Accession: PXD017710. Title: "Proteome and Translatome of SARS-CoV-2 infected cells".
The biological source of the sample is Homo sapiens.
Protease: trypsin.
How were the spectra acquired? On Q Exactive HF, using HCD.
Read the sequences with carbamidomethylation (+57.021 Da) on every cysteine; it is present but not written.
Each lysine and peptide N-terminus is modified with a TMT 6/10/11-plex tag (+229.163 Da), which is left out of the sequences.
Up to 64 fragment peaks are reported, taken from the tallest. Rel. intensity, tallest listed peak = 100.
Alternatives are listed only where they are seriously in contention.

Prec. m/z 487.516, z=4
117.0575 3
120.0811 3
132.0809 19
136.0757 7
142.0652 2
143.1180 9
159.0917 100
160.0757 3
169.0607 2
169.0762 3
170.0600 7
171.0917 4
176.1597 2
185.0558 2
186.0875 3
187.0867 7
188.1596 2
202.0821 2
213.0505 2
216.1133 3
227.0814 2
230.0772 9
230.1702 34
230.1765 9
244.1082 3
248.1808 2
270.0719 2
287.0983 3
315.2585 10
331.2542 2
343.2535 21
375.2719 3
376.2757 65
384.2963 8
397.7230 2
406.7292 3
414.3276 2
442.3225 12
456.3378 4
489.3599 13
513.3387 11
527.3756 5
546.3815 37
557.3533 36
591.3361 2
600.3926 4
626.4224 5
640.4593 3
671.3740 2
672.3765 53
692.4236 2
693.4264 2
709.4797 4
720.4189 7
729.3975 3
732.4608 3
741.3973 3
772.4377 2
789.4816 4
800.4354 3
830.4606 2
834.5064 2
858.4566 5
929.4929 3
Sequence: IVDDWANDGWGLK, probability 99%
Calculated monoisotopic mass: 1946.0304 Da; Bonds covered: 11 of 12; Taxon: Homo sapiens; Order not fixed by the main ion series: N7-D8
Annotated peaks: 376.2757 -> y1 | 489.3599 -> y2 | 546.3815 -> y3 | 732.4608 -> y4 | 789.4816 -> y5 | 343.2535 -> b1 | 442.3225 -> b2 | 557.3533 -> b3 | 672.3765 -> b4 | 858.4566 -> b5 | 929.4929 -> b6 | 315.2585 -> a1 | 414.3276 -> a2 | 830.4606 -> a5 | 186.0875 -> int. AN | 202.0821 -> int. ND-28 | 216.1133 -> int. GW-28 | 230.0772 -> int. ND | 244.1082 -> int. GW | 287.0983 -> int. NDG | 159.0917 -> immonium W | 230.1702 -> tag ion